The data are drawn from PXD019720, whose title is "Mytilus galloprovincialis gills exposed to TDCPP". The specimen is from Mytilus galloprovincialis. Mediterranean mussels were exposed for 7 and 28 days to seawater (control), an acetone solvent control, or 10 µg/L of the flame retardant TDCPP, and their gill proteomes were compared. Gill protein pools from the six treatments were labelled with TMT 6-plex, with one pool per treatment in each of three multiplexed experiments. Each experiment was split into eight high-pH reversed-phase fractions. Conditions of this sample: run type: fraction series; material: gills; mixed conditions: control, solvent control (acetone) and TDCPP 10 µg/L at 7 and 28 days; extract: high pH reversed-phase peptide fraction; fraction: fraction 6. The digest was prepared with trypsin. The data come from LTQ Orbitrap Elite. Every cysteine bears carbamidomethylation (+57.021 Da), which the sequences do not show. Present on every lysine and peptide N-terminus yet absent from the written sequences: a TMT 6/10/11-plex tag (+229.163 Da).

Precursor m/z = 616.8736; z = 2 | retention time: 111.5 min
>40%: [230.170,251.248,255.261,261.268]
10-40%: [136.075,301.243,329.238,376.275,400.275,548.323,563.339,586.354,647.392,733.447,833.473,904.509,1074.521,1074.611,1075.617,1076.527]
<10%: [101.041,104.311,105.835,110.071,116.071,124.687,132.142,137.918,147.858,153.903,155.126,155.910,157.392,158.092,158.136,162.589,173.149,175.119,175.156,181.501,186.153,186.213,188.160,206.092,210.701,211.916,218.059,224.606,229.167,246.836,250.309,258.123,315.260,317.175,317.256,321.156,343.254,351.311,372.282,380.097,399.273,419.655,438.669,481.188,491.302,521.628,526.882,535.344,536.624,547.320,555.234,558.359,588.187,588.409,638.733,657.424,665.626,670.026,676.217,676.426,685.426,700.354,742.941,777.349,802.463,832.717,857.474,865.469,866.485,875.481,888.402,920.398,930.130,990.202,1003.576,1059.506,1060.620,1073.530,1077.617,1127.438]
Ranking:
- VAWVGDK [secure]
Modifications: only the fixed ones; Molecular formula: C52[13C]8H95N11[15N]2O14; Theoretical neutral mass: 1231.7331 Da; Matched intensity: 37%; Bond coverage: 6 of 6; Residues the ladder does not order: none
Fragment annotation: 230.17 -> cleaved tag; 301.24 -> a1; 329.24 -> b1; 372.28 -> a2; 376.28 -> y1; 400.28 -> b2; 491.30 -> y2; 548.32 -> y3; 558.36 -> a3; 586.35 -> b3; 647.39 -> y4; 657.42 -> a4; 685.43 -> b4; 833.47 -> y5; 857.47 -> b6; 904.51 -> y6
Probable co-eluting peptide: LGYIGCYR (2+), giving 175.12 -> y1; 555.23 -> y4; 563.34 -> b3; 676.43 -> b4; 733.45 -> b5; 888.40 -> y7